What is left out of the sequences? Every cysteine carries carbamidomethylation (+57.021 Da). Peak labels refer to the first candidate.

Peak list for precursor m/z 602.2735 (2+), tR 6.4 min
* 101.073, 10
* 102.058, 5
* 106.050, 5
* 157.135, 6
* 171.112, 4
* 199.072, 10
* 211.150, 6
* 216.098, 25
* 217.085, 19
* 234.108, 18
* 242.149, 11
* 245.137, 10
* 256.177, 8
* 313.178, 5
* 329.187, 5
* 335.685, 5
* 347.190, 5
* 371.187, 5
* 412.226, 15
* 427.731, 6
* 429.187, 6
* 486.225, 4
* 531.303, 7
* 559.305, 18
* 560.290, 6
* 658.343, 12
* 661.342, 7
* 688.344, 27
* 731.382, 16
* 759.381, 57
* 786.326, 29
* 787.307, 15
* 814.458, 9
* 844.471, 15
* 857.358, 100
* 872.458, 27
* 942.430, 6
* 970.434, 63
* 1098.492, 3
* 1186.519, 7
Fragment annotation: 106.05 (y1 +S); 234.11 (y2 +Q); 347.19 (y3 +L); 256.18 (b2 +RV); 786.33 (b6); 857.36 (b7 +A); 429.19 (b7^2+); 970.43 (b8 +L); 1098.49 (b9 +Q); 216.10 (y2-H2O); 217.09 (y2-NH3); 329.19 (y3-H2O); 412.23 (b4-H3PO4); 559.31 (b5-H3PO4); 688.34 (b6-H3PO4); 759.38 (b7-H3PO4); 872.46 (b8-H3PO4); 242.15 (internal LQ)
Proposed peptides: {"RVSS[Phospho]FEALQS": "50%", "RVS[Phospho]SFEALQS": "50%"}
The site of the modification is ambiguous.

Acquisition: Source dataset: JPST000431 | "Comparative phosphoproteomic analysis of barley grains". Experimental condition: organism: Hordeum vulgare; material: seed embryo; extract: phosphopeptide enrichment (HAMMOC). Protease: trypsin. Run on TripleTOF 5600.